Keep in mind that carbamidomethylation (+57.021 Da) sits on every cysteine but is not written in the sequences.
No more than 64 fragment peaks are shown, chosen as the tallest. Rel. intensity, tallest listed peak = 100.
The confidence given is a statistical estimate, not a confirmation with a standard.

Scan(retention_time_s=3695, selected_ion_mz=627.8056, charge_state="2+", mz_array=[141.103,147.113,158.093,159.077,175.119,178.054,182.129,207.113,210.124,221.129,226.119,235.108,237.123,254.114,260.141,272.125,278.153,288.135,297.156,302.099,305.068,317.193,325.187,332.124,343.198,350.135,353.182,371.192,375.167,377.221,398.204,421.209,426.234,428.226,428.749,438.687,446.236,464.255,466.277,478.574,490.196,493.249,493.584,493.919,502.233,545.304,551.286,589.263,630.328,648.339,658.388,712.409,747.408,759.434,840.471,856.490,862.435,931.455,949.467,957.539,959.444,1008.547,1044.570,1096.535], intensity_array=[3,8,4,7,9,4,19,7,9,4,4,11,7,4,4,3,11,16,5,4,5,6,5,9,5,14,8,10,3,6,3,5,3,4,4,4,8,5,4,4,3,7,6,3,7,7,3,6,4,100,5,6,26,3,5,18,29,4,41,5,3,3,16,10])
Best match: GTFSDVPSSVMK
ID confidence: 0.99
Mods: none
Elemental formula: C54H87N13O19S
Theoretical neutral mass: 1253.5962 Da
Precursor mass error: +0.4 ppm
Cleavages seen: 10 of 11
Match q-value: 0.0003
Protein match: Tumor necrosis factor receptor superfamily member 21 (Tnfrsf21, Q9EPU5)
Ions assigned: 147.113 is y1, 278.153 is y2, 377.221 is y3, 464.255 is y4, 551.286 is y5, 648.339 is y6, 747.408 is y7, 862.435 is y8, 949.467 is y9, 1096.535 is y10, 159.077 is b2, 260.141 is y2-H2O, 630.328 is y6-H2O, 931.455 is y9-H2O, 288.135 is b3-H2O, 375.167 is b4-H2O, 490.196 is b5-H2O, 589.263 is b6-H2O, 959.444 is b10-H2O, 207.113 is int(FS-CO), 235.108 is int(FS), 254.114 is int(PSS-H2O), 272.125 is int(PSS), 332.124 is int(FSD-H2O), 350.135 is int(FSD), 371.192 is int(VPSS), 502.233 is int(PSSVM)

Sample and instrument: The biological source of the sample is Mus musculus. Recorded for this sample: material: cerebrospinal fluid. Peptides were generated by digestion with trypsin. How were the spectra acquired? On Q Exactive HF, using HCD.